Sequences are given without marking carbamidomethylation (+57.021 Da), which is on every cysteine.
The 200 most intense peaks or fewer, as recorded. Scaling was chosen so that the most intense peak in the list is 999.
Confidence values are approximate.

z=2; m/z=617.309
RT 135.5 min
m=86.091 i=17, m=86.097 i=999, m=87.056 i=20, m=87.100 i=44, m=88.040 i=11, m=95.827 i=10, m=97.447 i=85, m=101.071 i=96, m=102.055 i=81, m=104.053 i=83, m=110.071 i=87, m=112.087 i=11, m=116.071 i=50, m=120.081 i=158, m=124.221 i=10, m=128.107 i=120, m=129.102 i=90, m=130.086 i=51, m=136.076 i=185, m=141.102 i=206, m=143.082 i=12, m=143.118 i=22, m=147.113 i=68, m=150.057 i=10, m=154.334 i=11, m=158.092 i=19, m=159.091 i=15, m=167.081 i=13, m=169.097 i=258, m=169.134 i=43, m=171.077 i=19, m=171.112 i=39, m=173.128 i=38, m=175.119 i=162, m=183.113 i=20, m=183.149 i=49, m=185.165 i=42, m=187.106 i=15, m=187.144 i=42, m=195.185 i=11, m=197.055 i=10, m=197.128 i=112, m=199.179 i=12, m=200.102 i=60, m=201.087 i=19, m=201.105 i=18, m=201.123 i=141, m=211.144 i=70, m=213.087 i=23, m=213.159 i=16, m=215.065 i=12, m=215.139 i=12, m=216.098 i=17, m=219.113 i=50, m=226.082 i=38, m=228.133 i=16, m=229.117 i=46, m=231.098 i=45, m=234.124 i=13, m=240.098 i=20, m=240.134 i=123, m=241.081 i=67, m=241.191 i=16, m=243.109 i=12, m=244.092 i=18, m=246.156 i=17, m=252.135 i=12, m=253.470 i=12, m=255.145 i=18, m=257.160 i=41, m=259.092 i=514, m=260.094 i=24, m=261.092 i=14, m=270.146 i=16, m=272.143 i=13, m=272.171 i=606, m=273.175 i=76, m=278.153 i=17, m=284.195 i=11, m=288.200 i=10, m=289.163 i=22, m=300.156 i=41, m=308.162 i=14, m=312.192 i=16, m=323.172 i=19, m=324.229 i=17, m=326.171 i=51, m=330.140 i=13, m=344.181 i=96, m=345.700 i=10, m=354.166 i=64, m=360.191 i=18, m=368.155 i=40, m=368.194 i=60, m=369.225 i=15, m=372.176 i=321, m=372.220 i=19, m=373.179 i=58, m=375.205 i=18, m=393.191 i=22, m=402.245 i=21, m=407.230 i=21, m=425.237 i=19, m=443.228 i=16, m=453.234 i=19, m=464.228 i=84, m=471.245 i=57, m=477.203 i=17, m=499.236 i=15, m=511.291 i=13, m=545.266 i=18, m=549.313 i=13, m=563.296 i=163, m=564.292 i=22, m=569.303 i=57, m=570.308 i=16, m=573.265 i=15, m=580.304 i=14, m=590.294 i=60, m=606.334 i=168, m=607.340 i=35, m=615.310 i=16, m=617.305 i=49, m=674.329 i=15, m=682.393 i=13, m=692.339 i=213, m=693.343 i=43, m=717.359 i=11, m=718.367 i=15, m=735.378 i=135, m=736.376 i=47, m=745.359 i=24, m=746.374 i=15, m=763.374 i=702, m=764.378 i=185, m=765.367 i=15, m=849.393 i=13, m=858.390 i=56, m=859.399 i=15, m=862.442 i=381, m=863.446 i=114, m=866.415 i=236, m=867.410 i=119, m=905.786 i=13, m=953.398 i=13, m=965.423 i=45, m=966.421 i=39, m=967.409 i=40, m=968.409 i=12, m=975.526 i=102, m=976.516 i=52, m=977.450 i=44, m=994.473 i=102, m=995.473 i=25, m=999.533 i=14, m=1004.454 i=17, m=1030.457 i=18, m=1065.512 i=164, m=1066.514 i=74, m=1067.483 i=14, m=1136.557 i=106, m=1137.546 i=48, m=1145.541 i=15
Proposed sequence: [Acetyl]-TDLVAEVASMR, fair
Peak assignments: imm L/I at 86.097; y7 at 763.374; b2 at 259.092; y8 at 862.442; b3 at 372.176; y6 at 692.339; y7 isotope at 764.378; y5 at 563.296; y1 at 175.119; int. DL-CO at 201.123; y8 isotope at 863.446; y9 at 975.526; a3 at 344.181; y4 at 464.228; imm M at 104.053; imm E at 102.055; b2-H2O at 241.081; b3-H2O at 354.166; b3 isotope at 373.179; b4 at 471.245; a1 at 116.071; parent++ at 617.305; int. DL at 229.117; a2 at 231.098; imm L/I isotope at 87.100; y6 isotope at 693.343; int. LV-CO at 185.165; int. VAE at 300.156; int. VA at 171.112; b2 isotope at 260.094; y7-H2O at 745.359; int. VA-CO at 143.118; y3 at 393.191; b4-H2O at 453.234; int. AE at 201.087; y1-NH3 at 158.092; int. LV at 213.159; y6-H2O at 674.329; imm D at 88.040; int. LVA at 284.195; imm R-NH3 at 112.087

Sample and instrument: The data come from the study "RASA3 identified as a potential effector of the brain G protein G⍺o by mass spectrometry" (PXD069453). Species: Mus musculus. Conditions of this sample: material: whole brain lysate immunoprecipitate; treatment: anti-Gαo IP, GDP; dose: 100 µM nucleotide; extract: gel plug in-gel tryptic digest. For digestion, trypsin was used. Instrument used: Q Exactive Plus. Fragmentation used: HCD.